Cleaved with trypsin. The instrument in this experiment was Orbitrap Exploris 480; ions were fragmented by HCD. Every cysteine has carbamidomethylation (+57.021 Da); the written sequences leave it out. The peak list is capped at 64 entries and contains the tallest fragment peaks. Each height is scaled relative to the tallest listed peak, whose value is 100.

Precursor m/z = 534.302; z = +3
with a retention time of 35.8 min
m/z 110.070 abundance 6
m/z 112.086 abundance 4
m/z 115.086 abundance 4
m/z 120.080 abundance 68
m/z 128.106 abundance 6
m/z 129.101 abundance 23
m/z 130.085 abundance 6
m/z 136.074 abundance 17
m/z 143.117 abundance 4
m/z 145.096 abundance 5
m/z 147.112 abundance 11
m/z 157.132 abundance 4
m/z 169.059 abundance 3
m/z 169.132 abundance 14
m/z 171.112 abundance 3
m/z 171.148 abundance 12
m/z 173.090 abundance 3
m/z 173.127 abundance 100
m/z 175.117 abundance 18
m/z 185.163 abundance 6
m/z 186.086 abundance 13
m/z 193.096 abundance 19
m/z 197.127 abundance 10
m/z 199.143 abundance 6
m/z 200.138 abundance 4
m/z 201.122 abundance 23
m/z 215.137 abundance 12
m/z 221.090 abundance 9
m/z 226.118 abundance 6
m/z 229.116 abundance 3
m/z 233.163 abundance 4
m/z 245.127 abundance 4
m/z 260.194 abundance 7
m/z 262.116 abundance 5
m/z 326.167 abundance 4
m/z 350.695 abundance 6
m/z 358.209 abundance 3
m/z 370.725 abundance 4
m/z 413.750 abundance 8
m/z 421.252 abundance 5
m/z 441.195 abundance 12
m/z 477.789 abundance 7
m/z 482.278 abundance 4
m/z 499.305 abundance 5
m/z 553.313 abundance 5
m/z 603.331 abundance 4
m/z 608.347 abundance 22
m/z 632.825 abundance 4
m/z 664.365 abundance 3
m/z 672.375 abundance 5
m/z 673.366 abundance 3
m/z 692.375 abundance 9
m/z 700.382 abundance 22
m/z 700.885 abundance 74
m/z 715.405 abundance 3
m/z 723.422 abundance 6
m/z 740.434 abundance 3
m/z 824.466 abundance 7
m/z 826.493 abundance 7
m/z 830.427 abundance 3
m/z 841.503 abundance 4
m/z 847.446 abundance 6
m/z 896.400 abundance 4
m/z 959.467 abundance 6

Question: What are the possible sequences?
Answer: SIGQFNLTGIAPARR
Match probability: 0.99
Not ruled out: none in contention

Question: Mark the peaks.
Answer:
175.117	y1+
499.305	y4+
370.725	y7++
421.252	y8++
477.789	y9++
608.347	y11++
672.375	y12++
700.885	y13++
201.122	b2+
482.278	y4-NH3+
553.313	y5-NH3+
723.422	y7-NH3+
824.466	y8-NH3+
692.375	y13-NH3++
173.127	a2+
143.117	int. IG-CO
171.112	int. IG
186.086	int. GQ
197.127	int. LT-H2O
215.137	int. LT
262.116	int. FN
112.086	R-NH3 immonium
120.080	F immonium